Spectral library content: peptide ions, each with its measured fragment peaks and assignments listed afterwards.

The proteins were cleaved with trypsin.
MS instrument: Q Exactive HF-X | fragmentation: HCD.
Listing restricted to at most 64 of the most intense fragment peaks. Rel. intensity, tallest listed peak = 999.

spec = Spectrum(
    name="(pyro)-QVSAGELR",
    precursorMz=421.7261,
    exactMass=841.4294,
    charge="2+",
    masses=[102.06, 110.07, 112.09, 116.07, 119.05, 129.10, 131.08, 131.12, 136.08, 156.12, 158.09, 159.08, 173.13, 175.12, 182.13, 183.12, 187.07, 209.11, 210.13, 211.11, 239.12, 242.15, 242.67, 271.18, 280.13, 288.21, 297.16, 298.14, 300.94, 301.19, 323.18, 324.16, 345.14, 350.19, 351.17, 352.20, 359.21, 368.20, 369.19, 372.73, 375.24, 392.69, 393.19, 412.23, 414.25, 417.25, 425.22, 432.26, 474.27, 484.33, 526.27, 545.31, 552.28, 554.26, 595.33, 596.33, 600.35, 614.34, 615.33, 632.34, 647.39, 666.33, 667.34, 731.41],
    heights=[11, 34, 15, 16, 12, 25, 79, 18, 190, 13, 45, 50, 14, 192, 999, 85, 12, 16, 264, 22, 23, 13, 12, 58, 28, 330, 61, 40, 26, 13, 27, 15, 18, 15, 13, 15, 19, 20, 12, 61, 50, 12, 20, 65, 12, 23, 24, 136, 297, 25, 22, 136, 16, 89, 13, 17, 36, 21, 20, 708, 14, 17, 24, 24],
    assignment=["imm. E", "", "imm. R-NH3", "", "", "", "internal-SA-CO", "", "", "", "y1-NH3", "internal-SA", "", "y1", "", "a2", "internal-GE", "", "", "b2", "", "", "", "y2-NH3", "b3-H2O", "y2", "", "b3", "", "", "", "", "internal-SAGE", "", "b4-H2O", "", "", "", "", "", "", "", "", "", "", "y3", "", "", "y4", "", "", "y5", "", "", "", "", "", "y6-H2O", "", "y6", "", "", "", "y7"]
)
Match confidence: 0.99

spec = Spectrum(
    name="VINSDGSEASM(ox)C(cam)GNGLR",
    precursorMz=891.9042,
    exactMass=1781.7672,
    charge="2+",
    masses=[174.09, 175.12, 184.07, 185.17, 202.08, 213.16, 228.14, 288.21, 299.10, 300.91, 300.96, 317.11, 327.21, 343.17, 345.23, 374.14, 396.23, 414.24, 418.49, 430.20, 443.15, 459.27, 511.26, 516.30, 529.27, 572.20, 626.22, 655.31, 660.31, 676.33, 728.81, 759.37, 768.81, 776.82, 784.37, 785.35, 785.83, 802.37, 823.36, 842.87, 846.40, 856.38, 873.43, 874.41, 882.90, 910.40, 917.44, 981.44, 1046.49, 1092.47, 1110.48, 1133.53, 1190.54, 1197.52, 1254.54, 1254.83, 1305.56, 1369.57, 1392.61, 1456.60, 1506.64, 1552.62, 1570.65, 1694.68],
    heights=[62, 307, 69, 999, 333, 693, 135, 88, 86, 108, 111, 244, 379, 60, 237, 50, 51, 130, 70, 56, 50, 104, 88, 270, 189, 58, 56, 62, 53, 347, 74, 103, 55, 135, 56, 69, 122, 51, 252, 62, 209, 74, 142, 142, 59, 770, 248, 721, 112, 57, 417, 69, 229, 238, 574, 51, 84, 317, 95, 244, 114, 61, 284, 62],
    assignment=["internal-NS-CO", "y1", "internal-NS-H2O", "a2", "internal-NS", "b2", "internal-IN", "y2", "internal-NSD-H2O", "", "", "internal-NSD", "b3", "", "y3", "internal-NSDG", "b4-H2O", "b4", "", "internal-INSD", "", "y4", "b5-H2O", "y5", "b5", "", "", "b7-H2O", "", "y6", "", "y7-CH4SO", "", "y15-H2O(2+)", "b8-H2O", "b8-NH3", "y15(2+)", "b8", "y7", "", "y8-CH4SO", "b9-NH3", "", "", "parent-H2O(2+)", "y8", "y9-CH4SO", "y9", "y10-CH4SO", "y10-H2O", "y10", "", "y12-CH4SO", "y11", "y12", "", "y13-CH4SO", "y13", "y14-CH4SO", "y14", "y15-CH4SO", "y15-H2O", "y15", ""]
)
Match confidence: 0.99

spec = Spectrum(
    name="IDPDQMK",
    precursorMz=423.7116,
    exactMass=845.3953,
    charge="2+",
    masses=[101.07, 101.11, 110.07, 120.08, 129.10, 130.09, 136.06, 136.08, 141.10, 143.12, 147.11, 157.14, 169.10, 171.15, 175.12, 183.12, 191.12, 199.15, 201.13, 213.09, 215.14, 219.12, 226.16, 229.12, 230.12, 243.14, 244.17, 258.15, 276.16, 288.21, 301.19, 309.65, 341.15, 345.23, 358.17, 368.20, 369.23, 373.23, 373.73, 375.23, 388.20, 389.19, 406.22, 429.29, 446.28, 458.71, 472.19, 474.30, 488.30, 521.24, 531.35, 532.36, 535.30, 574.32, 585.34, 603.33, 618.30, 628.39, 649.40, 665.42, 675.39, 683.39, 732.39, 733.35],
    heights=[36, 41, 65, 79, 387, 121, 120, 91, 28, 74, 323, 37, 30, 112, 99, 131, 49, 30, 222, 42, 98, 37, 133, 200, 39, 47, 773, 46, 41, 32, 108, 234, 159, 43, 29, 29, 43, 49, 196, 47, 26, 40, 50, 32, 53, 28, 36, 34, 52, 86, 231, 35, 28, 32, 34, 999, 440, 32, 43, 28, 56, 33, 104, 64],
    assignment=["imm. Q", "imm. K", "", "", "y1-H2O", "y1-NH3", "", "", "", "", "y1", "", "", "", "", "", "", "", "a2", "", "", "", "", "b2", "", "", "", "", "", "", "", "y5(2+)", "internal-PDQ", "", "y6-H2O(2+)", "", "", "", "", "", "", "y3-NH3", "y3", "", "", "", "internal-PDQM", "", "", "y4", "", "", "", "", "", "", "y5", "", "", "", "", "", "", ""]
)
Match confidence: 0.95

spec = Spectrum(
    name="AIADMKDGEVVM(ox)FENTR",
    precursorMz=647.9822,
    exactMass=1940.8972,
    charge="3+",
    masses=[120.08, 129.10, 143.12, 147.11, 157.14, 158.09, 171.12, 175.12, 183.12, 185.13, 186.09, 187.11, 191.12, 200.14, 211.11, 215.11, 218.15, 219.12, 228.14, 243.14, 260.15, 299.18, 311.18, 331.24, 339.17, 355.13, 375.19, 390.21, 407.19, 432.29, 484.22, 519.26, 529.27, 547.32, 561.24, 666.33, 694.39, 720.85, 721.36, 747.31, 749.37, 755.35, 783.36, 786.37, 809.42, 813.37, 846.37, 847.41, 848.43, 879.41, 882.43, 912.44, 931.43, 938.46, 947.54, 995.48, 1011.48, 1030.50, 1066.52, 1163.54, 1164.54, 1180.56, 1181.57, 1312.60],
    heights=[140, 328, 60, 187, 963, 189, 68, 62, 250, 382, 214, 70, 100, 193, 240, 108, 155, 85, 999, 98, 69, 210, 97, 96, 106, 70, 92, 115, 65, 166, 65, 197, 88, 108, 75, 449, 178, 62, 94, 65, 228, 77, 157, 108, 311, 309, 73, 144, 151, 184, 122, 123, 167, 159, 71, 495, 135, 161, 572, 65, 68, 162, 238, 68],
    assignment=["imm. F", "", "", "", "a2", "y1-NH3", "", "y1", "", "b2", "", "", "", "", "", "", "", "", "", "", "", "", "", "", "", "", "y6-CH4SO(2+)", "y3", "y6(2+)", "", "", "y4", "", "", "", "y5", "", "y12(2+)", "y12(2+) 13C", "", "y6-CH4SO", "", "", "y13(2+)", "", "y6", "", "y15-CH4SO(2+)", "y7-CH4SO", "y15(2+)", "", "y7", "b9", "", "", "", "", "b10", "", "", "", "", "", "y11"]
)
Match confidence: 0.99